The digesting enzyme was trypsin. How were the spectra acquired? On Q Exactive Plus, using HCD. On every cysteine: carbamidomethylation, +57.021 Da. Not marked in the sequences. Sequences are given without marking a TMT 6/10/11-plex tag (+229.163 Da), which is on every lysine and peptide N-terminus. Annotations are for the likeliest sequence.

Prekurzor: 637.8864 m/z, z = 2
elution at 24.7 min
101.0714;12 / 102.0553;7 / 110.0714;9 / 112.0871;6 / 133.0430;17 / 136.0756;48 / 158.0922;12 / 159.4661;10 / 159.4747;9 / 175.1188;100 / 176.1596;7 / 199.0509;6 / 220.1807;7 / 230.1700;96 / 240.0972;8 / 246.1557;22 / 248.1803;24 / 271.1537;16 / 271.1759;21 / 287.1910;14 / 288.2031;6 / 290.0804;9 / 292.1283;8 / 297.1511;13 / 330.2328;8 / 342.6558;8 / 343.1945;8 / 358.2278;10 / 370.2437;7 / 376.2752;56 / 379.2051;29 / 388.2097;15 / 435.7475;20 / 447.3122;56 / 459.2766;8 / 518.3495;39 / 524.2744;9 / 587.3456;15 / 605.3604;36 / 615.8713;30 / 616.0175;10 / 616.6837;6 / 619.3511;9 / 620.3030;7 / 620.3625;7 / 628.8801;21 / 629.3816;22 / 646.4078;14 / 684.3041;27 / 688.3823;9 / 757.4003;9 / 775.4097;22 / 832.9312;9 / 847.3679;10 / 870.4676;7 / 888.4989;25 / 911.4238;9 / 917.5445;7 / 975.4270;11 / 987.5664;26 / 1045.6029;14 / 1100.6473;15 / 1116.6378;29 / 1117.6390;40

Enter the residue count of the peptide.
Residues: 10.

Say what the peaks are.
175.12 y1+ +R; 288.20 y2+ +I; 917.54 y8+; 287.19 b1+ +G; 358.23 b2+ +A; 459.28 b3+ +T; 688.38 b5+ +TQ; 775.41 b6+ +S; 888.50 b7+ +L; 987.57 b8+ +V; 1100.65 b9+ +I; 158.09 y1-NH3+; 271.18 y2-NH3+; 370.24 y3-NH3+; 757.40 b6-H2O+; 330.23 a2+; 628.88 p-H2O++; 101.07 Imm-Q; 112.09 Imm-R-NH3; 230.17 intact tag; 629.38 p-H2O++ M+1

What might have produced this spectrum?
  GATTQSLVIR - 99%

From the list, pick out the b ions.
b1, b2, b3, b5, b6, b7, b8 and b9.